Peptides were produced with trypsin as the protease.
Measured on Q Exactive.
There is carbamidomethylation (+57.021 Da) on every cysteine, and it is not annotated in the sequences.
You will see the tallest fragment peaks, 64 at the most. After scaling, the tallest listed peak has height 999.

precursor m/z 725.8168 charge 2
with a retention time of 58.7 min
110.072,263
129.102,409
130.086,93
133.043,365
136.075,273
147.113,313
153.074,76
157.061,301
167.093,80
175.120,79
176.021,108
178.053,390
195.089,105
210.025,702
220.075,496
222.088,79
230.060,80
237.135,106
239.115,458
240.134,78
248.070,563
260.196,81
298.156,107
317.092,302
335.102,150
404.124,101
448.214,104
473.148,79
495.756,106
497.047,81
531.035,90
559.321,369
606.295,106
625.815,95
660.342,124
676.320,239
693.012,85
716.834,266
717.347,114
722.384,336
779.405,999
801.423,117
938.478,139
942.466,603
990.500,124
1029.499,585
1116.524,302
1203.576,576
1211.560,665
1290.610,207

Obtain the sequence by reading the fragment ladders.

The precursor ion at m/z 725.8168 carries charge 2+, so its neutral mass is 1449.619 Da.

We read the y series from the C-terminus, starting from water plus a proton (19.018):
y1 147.113: +128.095 = K
y2 260.196: +113.083 = L/I
y? 559.321: +299.125 = a stretch of undetermined residues
y? 722.384: +163.063 = Y
y? 779.405: +57.021 = G
y? 942.466: +163.061 = Y
y? 1029.499: +87.033 = S
y? 1116.524: +87.025 = S
y? 1203.576: +87.052 = S
y? 1290.610: +87.034 = S
From: last y ion; to: whole peptide (MH+); difference: 160.02 = C(+57.02)

b fragments, read from the N-terminus, starting with one proton (1.007):
b2 248.070: +247.063 = tentatively C(+57.02) + S, order unknown
b3 335.102: +87.032 = S

Reading, N- to C-terminus: CSSSSYGY<299.125>LK (unresolved stretches are given as masses). I and L are not distinguished.

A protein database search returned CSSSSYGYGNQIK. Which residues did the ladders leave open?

299.125 = GNQ (calculated 299.123)
Calculated mass 1449.619 Da; observed 1449.619 Da.

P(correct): 99%
Annotation: 129.102: y1-H2O+, 130.086: y1-NH3+, 133.043: a1+, 136.075: imm Y, 147.113: y1+, 220.075: a2+, 230.060: b2-H2O+, 248.070: b2+, 260.196: y2+, 317.092: b3-H2O+, 335.102: b3+, 404.124: b4-H2O+, 559.321: y5+, 722.384: y6+, 779.405: y7+, 942.466: y8+, 1029.499: y9+, 1116.524: y10+, 1203.576: y11+, 1290.610: y12+